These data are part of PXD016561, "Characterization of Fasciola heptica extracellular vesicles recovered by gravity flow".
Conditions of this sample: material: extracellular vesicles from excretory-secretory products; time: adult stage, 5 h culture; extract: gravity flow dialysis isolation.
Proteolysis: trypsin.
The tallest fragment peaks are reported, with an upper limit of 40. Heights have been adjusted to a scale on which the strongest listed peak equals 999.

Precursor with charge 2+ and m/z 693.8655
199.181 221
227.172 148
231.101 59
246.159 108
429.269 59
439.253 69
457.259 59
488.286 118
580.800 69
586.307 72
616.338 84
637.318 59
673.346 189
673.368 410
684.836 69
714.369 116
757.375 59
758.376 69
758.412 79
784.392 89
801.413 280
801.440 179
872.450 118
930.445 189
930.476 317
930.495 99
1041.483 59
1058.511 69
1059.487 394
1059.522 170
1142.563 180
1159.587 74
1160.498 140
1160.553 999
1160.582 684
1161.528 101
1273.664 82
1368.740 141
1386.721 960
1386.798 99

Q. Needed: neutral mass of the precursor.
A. 1385.716 Da, the result of (m/z minus 1.00728) times 2.

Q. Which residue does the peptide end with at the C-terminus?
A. R, arginine.

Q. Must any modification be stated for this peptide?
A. No, none.

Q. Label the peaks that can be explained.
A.
246.159: y2 +AR
488.286: y4 +EL
616.338: y5 +Q
673.368: y6 +G
801.413: y7 +Q
930.476: y8 +E
1059.522: y9 +E
1160.553: y10 +T
637.318: y11^2 +I
227.172: b2 +II
457.259: b4 +TE
586.307: b5 +E
714.369: b6 +Q
784.392: y7-NH3
1041.483: y9-H2O
1142.563: y10-H2O
439.253: b4-H2O
199.181: a2
429.269: a4
1386.721: p

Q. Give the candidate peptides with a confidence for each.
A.
1. IITEEQGQELAR (very high, 99%)

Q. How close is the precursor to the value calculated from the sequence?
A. The calculated m/z is 693.8648, so the error is +1.0 ppm.

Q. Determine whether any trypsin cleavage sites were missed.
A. Missed cleavages: none.